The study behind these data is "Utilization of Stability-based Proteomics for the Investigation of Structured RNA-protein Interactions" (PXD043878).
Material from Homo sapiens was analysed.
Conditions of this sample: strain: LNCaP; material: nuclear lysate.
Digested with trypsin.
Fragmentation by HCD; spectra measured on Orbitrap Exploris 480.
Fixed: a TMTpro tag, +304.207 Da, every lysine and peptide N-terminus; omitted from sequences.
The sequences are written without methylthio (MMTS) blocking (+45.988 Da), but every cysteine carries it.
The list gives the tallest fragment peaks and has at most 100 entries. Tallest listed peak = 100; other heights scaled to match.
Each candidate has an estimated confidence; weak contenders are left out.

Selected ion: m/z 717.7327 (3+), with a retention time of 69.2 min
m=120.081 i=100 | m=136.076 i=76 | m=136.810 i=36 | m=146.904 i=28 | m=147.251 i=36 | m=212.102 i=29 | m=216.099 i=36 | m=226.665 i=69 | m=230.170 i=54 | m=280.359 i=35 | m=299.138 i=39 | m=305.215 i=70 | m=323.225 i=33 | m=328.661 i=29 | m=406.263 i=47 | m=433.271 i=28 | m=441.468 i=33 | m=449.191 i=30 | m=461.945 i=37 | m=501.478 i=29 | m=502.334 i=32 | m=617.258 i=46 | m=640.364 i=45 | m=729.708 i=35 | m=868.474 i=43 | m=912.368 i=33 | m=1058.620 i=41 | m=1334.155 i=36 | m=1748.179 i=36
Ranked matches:
  TFSLDQPGGTLDLTLIR (prob. 0.90)
Mods: only the fixed ones
Calculated monoisotopic mass: 2150.1908 Da
Precursor mass error: -6.7 ppm
Protein match: Transcription intermediary factor 1-beta (TRIM28, Q13263)
Precursor neutral mass: 2150.176 Da
Cleavage: one end was not made by the enzyme
Fragment matches:
120.08: F immonium
212.10: internal-PGG
216.10: internal-GGT
305.22: tag ion
406.26: b_1
502.33: y_4
640.36: b_3
868.47: b_5
1058.62: y_10